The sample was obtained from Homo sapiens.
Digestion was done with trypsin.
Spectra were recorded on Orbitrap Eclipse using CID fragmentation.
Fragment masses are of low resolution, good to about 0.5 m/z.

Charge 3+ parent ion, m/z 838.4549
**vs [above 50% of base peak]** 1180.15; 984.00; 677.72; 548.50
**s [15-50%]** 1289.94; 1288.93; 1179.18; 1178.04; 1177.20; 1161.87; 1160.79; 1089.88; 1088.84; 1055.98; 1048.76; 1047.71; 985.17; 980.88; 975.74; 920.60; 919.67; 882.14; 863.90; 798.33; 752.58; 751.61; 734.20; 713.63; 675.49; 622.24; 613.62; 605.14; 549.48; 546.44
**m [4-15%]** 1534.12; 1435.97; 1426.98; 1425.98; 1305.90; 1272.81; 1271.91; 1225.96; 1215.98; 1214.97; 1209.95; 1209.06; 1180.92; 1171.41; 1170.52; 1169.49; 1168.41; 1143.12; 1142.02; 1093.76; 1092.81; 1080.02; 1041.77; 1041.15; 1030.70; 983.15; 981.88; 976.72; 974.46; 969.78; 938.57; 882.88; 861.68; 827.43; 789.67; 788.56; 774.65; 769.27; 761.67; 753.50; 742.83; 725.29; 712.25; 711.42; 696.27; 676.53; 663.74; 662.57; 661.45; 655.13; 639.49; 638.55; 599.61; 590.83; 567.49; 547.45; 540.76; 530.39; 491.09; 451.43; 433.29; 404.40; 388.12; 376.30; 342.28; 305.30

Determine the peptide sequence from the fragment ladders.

The precursor at m/z 838.4549 with charge 3+ has a neutral mass of 2512.343 Da.

For the y series, read from the C-terminus and start from water plus a proton (19.018):
y ion 376.30: +357.28 = unidentified residues
y ion 433.29: +56.99 = G
y ion 546.44: +113.15 = L/I
y ion 675.49: +129.05 = E
y ion 788.56: +113.07 = L/I
y ion 919.67: +131.11 = M
y ion 1047.71: +128.04 = Q
y ion 1160.79: +113.08 = L/I
y ion 1288.93: +128.14 = Q
y ion 1425.98: +137.05 = H
Delta mass, final y ion to intact peptide (MH+): 1087.37 = unidentified residues

Here is the b series, read from the N-terminus and starting from a proton (1.007):
b ion 661.45: +660.44 = unidentified residues
b ion 774.65: +113.20 = L/I
b ion 861.68: +87.03 = S
b ion 975.74: +114.06 = N
b ion 1088.84: +113.10 = L/I
b ion 1225.96: +137.12 = H

Sequence with mass gaps: <gap 660.44>LSNLHQLQMLELG<gap 357.28>. Read L as L or I.

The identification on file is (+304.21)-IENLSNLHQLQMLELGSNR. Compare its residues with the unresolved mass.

660.44 = (+304.21)-IEN (calculated 660.377)
357.28 = SNR (calculated 357.176)
Its calculated mass is 2512.339 Da, and the precursor gives 2512.343.

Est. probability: 99%
Peak annotations: 376.30 -> y3+ | 433.29 -> y4+ | 546.44 -> y5+ | 613.62 -> b8++ | 661.45 -> b3+ | 662.57 -> b3+ iso1 | 675.49 -> y6+ | 676.53 -> y6+ iso1 | 677.72 -> b9++ | 713.63 -> y12++ | 734.20 -> b10++ | 774.65 -> b4+ | 788.56 -> y7+ | 798.33 -> b11++ | 861.68 -> b5+ | 863.90 -> b12++ | 919.67 -> y8+ | 975.74 -> b6+ | 976.72 -> b6+ iso1 | 984.00 -> y17++ | 1030.70 -> y9-NH3+ | 1041.15 -> b15++ | 1047.71 -> y9+ | 1088.84 -> b7+ | 1089.88 -> b7+ iso1 | 1160.79 -> y10+ | 1161.87 -> y10+ iso1 | 1170.52 -> b18++ | 1225.96 -> b8+ | 1288.93 -> y11+ | 1289.94 -> y11+ iso1 | 1425.98 -> y12+ | 1426.98 -> y12+ iso1